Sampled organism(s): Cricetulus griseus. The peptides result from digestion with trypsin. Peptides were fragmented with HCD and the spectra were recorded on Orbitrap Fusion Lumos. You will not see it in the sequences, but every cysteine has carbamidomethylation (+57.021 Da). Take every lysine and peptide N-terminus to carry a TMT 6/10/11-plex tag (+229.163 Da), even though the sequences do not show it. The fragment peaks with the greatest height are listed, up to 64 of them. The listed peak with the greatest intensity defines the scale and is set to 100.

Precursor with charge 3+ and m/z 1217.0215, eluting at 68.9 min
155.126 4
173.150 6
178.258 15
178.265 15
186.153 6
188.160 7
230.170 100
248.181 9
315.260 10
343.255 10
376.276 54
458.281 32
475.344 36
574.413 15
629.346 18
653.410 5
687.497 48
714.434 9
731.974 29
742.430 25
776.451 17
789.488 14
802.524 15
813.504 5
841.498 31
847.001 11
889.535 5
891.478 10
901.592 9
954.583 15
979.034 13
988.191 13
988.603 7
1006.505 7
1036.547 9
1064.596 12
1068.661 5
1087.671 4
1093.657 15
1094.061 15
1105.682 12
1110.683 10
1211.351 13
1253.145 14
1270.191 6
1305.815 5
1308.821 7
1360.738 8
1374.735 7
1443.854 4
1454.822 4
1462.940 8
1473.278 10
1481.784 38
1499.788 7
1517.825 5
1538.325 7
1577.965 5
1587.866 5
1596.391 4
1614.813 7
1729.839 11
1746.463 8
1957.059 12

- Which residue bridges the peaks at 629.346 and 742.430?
  That is a gap of 113.084, so it matches leucine or isoleucine (L/I) (residue mass 113.084).

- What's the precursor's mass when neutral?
  3648.043 Da, where the mass equals 3 times (m/z − 1.00728).

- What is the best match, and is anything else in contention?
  {"IDGNLVIRPYTPVSSDDDKGFVDLVVK": "99%"}

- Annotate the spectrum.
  {"y1 +K": 376.28, "y2 +V": 475.34, "y3 +V": 574.41, "y4 +L": 687.50, "y5 +D": 802.52, "y6 +V": 901.59, "y8 +GF": 1105.68, "y9 +K": 1462.94, "y9++": 731.97, "y10 +D": 1577.97, "y10++": 789.49, "y11++ +D": 847.00, "y19++": 1270.19, "y25++": 1596.39, "y25+++": 1064.60, "b1 +I": 343.26, "b2 +D": 458.28, "b4 +GN": 629.35, "b5 +L": 742.43, "b6 +V": 841.50, "b7 +I": 954.58, "b8 +R": 1110.68, "b16": 1957.06, "b16++": 979.03, "b17++ +D": 1036.55, "b18++ +D": 1094.06, "b21++ +KGF": 1374.74, "b23++ +VD": 1481.78, "b24++ +L": 1538.33, "b25++ +V": 1587.87, "y8-H2O": 1087.67, "b8-NH3": 1093.66, "b11-NH3": 1454.82, "b23-NH3++": 1473.28, "a1": 315.26, "a5": 714.43, "a6": 813.50, "p-NH3+++": 1211.35, "intact tag": 230.17}